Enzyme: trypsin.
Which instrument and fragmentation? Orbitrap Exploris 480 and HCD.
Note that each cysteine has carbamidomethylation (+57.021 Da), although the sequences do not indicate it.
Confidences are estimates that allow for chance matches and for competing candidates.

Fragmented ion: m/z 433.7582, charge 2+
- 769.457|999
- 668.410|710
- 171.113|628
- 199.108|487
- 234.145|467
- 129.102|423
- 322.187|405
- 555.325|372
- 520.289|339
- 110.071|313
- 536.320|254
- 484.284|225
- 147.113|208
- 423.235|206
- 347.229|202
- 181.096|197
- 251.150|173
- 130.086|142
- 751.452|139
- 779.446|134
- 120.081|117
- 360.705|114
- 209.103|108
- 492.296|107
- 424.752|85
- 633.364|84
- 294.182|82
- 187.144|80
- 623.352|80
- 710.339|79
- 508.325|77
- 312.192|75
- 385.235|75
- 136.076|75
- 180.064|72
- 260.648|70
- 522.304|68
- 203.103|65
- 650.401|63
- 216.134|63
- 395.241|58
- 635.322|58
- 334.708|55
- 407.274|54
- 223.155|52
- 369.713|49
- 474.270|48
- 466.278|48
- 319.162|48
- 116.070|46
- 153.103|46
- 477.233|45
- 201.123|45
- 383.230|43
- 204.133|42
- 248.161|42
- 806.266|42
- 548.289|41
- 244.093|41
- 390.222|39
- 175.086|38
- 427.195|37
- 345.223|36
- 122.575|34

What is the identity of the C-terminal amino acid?
Lysine, written K.

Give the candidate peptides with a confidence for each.
PTLAHLSK
Probability correct: 99%

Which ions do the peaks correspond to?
{"769.46": "y7", "668.41": "y6", "171.11": "a2", "199.11": "b2", "234.15": "y2", "129.10": "y1-H2O", "322.19": "internal-LAH", "555.33": "y5", "520.29": "b5", "110.07": "imm H", "484.28": "y4", "147.11": "y1", "423.24": "internal-TLAH", "347.23": "y3", "181.10": "b2-H2O", "251.15": "internal-HL", "130.09": "y1-NH3", "751.45": "y7-H2O", "360.71": "b7++", "209.10": "internal-AH", "492.30": "a5", "424.75": "prec-H2O++", "294.18": "b3-H2O", "312.19": "b3", "385.24": "y7++", "260.65": "b5++", "650.40": "y6-H2O", "216.13": "y2-H2O", "334.71": "y6++", "223.16": "internal-HL-CO", "466.28": "y4-H2O", "201.12": "internal-LS", "383.23": "b4"}

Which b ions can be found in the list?
b2, b3, b4, b5 and b7.

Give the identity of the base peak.
Identity of m/z 769.457: y7 - the last 7 residues (TLAHLSK), charge 1+.

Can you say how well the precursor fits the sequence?
From the calculated m/z, 433.7584, an error of -0.4 ppm follows.